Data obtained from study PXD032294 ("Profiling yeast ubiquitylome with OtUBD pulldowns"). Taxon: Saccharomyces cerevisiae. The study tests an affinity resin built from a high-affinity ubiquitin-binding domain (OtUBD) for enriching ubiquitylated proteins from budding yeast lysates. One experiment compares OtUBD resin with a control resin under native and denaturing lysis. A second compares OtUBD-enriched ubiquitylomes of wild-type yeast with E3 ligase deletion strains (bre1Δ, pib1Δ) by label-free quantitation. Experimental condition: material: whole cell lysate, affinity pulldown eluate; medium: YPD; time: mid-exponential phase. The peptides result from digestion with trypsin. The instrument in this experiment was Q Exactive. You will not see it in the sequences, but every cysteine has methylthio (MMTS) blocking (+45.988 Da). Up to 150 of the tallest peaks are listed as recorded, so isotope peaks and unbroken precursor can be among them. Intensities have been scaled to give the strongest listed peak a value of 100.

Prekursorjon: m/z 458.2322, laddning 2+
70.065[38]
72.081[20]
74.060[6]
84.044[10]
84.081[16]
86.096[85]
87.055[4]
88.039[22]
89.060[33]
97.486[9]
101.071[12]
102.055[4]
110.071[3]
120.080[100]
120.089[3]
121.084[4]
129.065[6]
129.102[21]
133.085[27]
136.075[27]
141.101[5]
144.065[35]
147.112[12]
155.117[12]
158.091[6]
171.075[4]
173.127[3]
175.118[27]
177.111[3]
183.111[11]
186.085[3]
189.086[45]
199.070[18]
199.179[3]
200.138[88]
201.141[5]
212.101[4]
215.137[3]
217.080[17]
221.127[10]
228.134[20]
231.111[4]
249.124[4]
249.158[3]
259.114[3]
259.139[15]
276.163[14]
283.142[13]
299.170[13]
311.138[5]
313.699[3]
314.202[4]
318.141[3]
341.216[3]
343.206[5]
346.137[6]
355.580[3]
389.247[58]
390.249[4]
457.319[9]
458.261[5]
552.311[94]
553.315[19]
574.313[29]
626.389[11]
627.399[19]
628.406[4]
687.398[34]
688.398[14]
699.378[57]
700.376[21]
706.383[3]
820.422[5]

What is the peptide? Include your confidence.
DTFYITR 0.99

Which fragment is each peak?
m/z 175.118: y(1)+
m/z 276.163: y(2)+
m/z 389.247: y(3)+
m/z 552.311: y(4)+
m/z 699.378: y(5)+
m/z 217.080: b(2)+
m/z 158.091: y(1)-NH3+
m/z 259.139: y(2)-NH3+
m/z 199.070: b(2)-H2O+
m/z 346.137: b(3)-H2O+
m/z 88.039: a(1)+
m/z 189.086: a(2)+
m/z 215.137: internal IT
m/z 221.127: internal TF-CO
m/z 231.111: internal TF-H2O
m/z 249.124: internal TF
m/z 283.142: internal FY-CO
m/z 311.138: internal FY
m/z 74.060: imm(T)
m/z 86.096: imm(L/I)
m/z 120.080: imm(F)
m/z 136.075: imm(Y)
m/z 121.084: imm(F) isotope
m/z 390.249: y(3)+ isotope
m/z 553.315: y(4)+ isotope
m/z 700.376: y(5)+ isotope

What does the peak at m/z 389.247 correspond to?
m/z 389.247, ion y(3)+, the last 3 residues (ITR), charge 1+.

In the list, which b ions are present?
b2.